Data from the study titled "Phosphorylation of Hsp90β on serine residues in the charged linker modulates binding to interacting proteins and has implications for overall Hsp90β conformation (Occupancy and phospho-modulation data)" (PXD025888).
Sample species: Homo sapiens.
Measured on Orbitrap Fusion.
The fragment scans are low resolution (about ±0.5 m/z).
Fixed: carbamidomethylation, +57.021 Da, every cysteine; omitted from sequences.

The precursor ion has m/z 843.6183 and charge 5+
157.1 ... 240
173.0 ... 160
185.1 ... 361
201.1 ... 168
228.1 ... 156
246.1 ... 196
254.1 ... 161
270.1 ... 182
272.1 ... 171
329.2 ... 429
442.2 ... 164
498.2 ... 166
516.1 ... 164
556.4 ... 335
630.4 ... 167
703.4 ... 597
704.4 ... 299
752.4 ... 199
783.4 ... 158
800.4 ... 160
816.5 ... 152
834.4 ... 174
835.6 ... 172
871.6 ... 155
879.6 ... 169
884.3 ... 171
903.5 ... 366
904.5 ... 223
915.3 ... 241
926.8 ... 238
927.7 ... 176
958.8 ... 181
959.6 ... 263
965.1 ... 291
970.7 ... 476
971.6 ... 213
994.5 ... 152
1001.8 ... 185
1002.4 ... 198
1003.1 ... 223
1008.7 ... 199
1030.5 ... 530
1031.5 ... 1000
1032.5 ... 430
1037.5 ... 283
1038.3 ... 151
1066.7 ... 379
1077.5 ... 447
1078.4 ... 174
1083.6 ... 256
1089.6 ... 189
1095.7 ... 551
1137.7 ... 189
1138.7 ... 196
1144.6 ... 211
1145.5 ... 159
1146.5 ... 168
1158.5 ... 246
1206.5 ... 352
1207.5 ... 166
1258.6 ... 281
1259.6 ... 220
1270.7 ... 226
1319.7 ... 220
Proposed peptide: LASLMNLGMSSSLNQQGAHSALSSASTSSHNLQSIFNIGSR[Label:13C(6)15N(4)] - secure, 99%
PTMs: a heavy SILAC label on R41 | Monoisotopic mass: 4213.0520 Da | Intensity explained: 51% | Bond coverage: 16 of 40 | From protein: Matrin-3 (MATR3, P43243) | Protein positions: 52-92
Fragment ions:
mz,ion
157.1,a2
185.1,y1 or b2
254.1,b3-H2O or y2-H2O
272.1,y2 or b3
329.2,y3
442.2,y4
498.2,b5-H2O
556.4,y5
630.4,b6
703.4,y6
704.4,y6 isotope
783.4,b8-NH3
800.4,b8
816.5,y7
879.6,y16²⁺
903.5,y8
904.5,y8 isotope
970.7,y28³⁺
1031.5,y9
1032.5,y9 isotope
1037.5,y30³⁺
1077.5,a11
1137.7,y22²⁺
1144.6,y10
1145.5,y10 isotope
1206.5,y23²⁺
1258.6,y11
1259.6,y11 isotope